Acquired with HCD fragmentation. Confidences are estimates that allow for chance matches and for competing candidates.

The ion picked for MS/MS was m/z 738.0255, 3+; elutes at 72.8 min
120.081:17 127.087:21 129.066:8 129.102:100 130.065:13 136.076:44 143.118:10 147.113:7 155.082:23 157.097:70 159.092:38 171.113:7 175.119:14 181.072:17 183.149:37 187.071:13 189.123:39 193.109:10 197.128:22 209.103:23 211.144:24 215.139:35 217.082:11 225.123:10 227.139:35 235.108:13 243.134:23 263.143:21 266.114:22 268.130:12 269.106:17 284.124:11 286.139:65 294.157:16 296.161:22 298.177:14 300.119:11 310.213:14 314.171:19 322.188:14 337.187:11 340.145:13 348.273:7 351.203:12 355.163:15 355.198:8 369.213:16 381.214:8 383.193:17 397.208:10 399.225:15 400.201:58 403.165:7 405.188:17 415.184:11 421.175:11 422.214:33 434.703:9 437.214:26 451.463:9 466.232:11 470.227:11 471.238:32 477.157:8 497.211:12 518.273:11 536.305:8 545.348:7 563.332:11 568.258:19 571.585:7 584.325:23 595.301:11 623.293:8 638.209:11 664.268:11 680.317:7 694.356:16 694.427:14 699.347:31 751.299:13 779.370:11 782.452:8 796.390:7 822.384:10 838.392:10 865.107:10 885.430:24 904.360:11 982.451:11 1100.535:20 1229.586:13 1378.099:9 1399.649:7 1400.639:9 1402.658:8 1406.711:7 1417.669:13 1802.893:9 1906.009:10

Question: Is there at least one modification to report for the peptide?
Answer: No.

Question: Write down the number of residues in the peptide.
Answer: Peptide length = 20 residues.

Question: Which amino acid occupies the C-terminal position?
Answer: Leucine or isoleucine [L/I].

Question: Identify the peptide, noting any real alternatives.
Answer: {"GVEIEGPLSTETNWDIAHMI": "secure, 99%"}

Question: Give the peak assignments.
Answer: 129.102 = a2; 157.097 = b2; 159.092 = imm. W; 263.143 = y2; 266.114 = int. EGP-H2O; 268.130 = b3-H2O; 284.124 = int. EGP; 286.139 = b3; 298.177 = int. PLS; 322.188 = int. IAH; 340.145 = int. AHM; 355.198 = int. GPLS; 381.214 = b4-H2O; 397.208 = int. IEGP; 399.225 = b4; 400.201 = y3; 437.214 = int. DIAH; 471.238 = y4; 584.325 = y5; 699.347 = y6; 885.430 = y7; 982.451 = y8-NH3; 1100.535 = y9; 1399.649 = y12-H2O

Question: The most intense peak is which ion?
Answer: The ion at m/z 129.102 is a2, corresponding to the first 2 residues (GV), charge 1+, minus CO.

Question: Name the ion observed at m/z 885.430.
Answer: The ion observed at m/z 885.430 is y7. It represents the last 7 residues (WDIAHMI), charge 1+.

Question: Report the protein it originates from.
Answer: Proteasome subunit beta type-4 (PSMB4, P28070), residues 241 to 260.